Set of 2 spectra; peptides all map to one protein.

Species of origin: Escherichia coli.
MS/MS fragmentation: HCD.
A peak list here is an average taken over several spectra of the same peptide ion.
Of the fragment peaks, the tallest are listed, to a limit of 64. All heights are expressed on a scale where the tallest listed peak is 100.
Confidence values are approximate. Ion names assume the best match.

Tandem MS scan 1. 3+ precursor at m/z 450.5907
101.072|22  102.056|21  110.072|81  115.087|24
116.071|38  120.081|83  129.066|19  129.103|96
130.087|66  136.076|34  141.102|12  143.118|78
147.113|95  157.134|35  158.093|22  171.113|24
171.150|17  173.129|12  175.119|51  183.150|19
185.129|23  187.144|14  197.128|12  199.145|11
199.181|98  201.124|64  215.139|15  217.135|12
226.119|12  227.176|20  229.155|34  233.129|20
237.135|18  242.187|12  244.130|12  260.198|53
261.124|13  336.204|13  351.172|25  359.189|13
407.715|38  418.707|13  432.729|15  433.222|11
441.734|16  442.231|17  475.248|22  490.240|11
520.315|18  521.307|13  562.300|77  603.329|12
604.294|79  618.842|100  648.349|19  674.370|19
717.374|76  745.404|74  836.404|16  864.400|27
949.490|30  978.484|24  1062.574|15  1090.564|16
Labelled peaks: 147.11 y1 | 260.20 y2 | 520.32 y4 | 562.30 y9 2+ | 618.84 y10 2+ | 227.18 b2 | 1090.56 b9 | 129.10 y1-H2O | 130.09 y1-NH3 | 242.19 y2-H2O | 199.18 a2 | 1062.57 a9 | 433.22 internal RFE | 490.24 internal GRFE | 102.06 E immonium | 120.08 F immonium | 136.08 Y immonium
Match: ILGRFENPYLK
ID confidence: 0.99

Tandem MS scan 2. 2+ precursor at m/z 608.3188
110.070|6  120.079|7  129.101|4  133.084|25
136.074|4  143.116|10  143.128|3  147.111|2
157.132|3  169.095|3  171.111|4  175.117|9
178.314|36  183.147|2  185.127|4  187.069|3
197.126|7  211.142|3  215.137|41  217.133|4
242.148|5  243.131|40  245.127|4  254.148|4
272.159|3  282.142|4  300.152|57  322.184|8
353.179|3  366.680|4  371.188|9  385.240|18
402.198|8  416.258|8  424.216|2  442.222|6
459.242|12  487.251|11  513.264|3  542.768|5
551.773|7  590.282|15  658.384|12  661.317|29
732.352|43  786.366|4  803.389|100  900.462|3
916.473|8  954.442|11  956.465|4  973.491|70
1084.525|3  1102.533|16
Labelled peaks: 175.12 y1 | 322.18 y2 | 459.24 y3 | 590.28 y4 | 661.32 y5 | 732.35 y6 | 366.68 y6 2+ | 803.39 y7 | 402.20 y7 2+ | 916.47 y8 | 973.49 y9 | 487.25 y9 2+ | 1102.53 y10 | 551.77 y10 2+ | 243.13 b2 | 300.15 b3 | 786.37 y7-NH3 | 956.47 y9-NH3 | 1084.53 y10-H2O | 542.77 y10-H2O 2+ | 282.14 b3-H2O | 215.14 a2 | 272.16 a3 | 143.12 internal GI-CO | 157.13 internal IA-CO | 171.11 internal GI | 185.13 internal IA | 187.07 internal EG | 242.15 internal GIA | 371.19 internal EGIA | 110.07 H immonium | 120.08 F immonium
Match: IEGIAAAMHFR
ID confidence: 0.99

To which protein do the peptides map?
Mannitol-1-phosphate 5-dehydrogenase (mtlD, P09424).

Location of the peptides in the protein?
ILGRFENPYLK (277-287), IEGIAAAMHFR (325-335).

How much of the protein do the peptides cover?
6%, that is 22 of 382 residues.